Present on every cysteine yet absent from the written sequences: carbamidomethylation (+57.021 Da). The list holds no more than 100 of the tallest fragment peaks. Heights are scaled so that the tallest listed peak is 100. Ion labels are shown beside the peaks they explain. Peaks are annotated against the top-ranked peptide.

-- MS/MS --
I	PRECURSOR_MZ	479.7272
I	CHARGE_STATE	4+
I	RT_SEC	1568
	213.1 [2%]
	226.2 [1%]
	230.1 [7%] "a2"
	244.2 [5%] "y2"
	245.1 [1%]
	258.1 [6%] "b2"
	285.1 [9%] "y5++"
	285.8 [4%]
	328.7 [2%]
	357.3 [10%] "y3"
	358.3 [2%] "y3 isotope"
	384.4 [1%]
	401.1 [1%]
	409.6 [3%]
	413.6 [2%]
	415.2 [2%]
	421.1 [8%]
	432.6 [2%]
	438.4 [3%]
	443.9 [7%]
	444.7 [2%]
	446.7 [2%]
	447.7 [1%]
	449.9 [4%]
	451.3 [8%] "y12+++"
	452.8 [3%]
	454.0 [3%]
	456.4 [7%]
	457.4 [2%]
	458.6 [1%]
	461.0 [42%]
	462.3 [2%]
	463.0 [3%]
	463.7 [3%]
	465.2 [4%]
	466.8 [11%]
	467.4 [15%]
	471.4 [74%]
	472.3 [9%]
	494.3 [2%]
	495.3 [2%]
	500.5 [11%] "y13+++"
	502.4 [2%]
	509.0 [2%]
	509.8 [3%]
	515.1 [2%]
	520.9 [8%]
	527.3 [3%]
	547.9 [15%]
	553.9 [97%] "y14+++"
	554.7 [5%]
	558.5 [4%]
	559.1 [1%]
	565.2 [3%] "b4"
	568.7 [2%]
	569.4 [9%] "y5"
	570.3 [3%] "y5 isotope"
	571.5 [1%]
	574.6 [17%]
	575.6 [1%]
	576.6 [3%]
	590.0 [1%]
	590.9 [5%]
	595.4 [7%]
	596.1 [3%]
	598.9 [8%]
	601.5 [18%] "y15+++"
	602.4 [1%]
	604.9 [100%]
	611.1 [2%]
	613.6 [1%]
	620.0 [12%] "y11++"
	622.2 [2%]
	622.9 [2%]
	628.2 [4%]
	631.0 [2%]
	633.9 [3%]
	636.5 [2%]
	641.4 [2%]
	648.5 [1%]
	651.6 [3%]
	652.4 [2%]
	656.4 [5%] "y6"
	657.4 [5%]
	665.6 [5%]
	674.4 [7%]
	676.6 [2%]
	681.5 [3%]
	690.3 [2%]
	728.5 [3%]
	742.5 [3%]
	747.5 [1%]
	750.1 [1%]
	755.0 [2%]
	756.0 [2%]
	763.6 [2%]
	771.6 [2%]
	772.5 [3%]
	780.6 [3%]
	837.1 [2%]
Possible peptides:
  NE[Methyl]CFLSHKDDSPDLPK 90%
Mods: methylation on E2
Elemental formula: C82H126N22O29S
Mass error: +0.8 ppm
Explained intensity: 29%
Bonds covered: 9 of 15
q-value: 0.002
Source protein: Albumin (ALB, P02769)
Residues: 123-138
Precursor neutral mass: 1914.880 Da

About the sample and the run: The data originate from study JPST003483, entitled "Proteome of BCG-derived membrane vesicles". The sample is from Mycobacterium tuberculosis variant bovis BCG. Experimental condition: strain: BCG; material: membrane vesicles; extract: SDS-PAGE in-gel tryptic digest. Peptides were generated by digestion with trypsin. Spectra from LTQ Orbitrap Velos Pro. Fragment masses are of low resolution, good to about 0.5 m/z.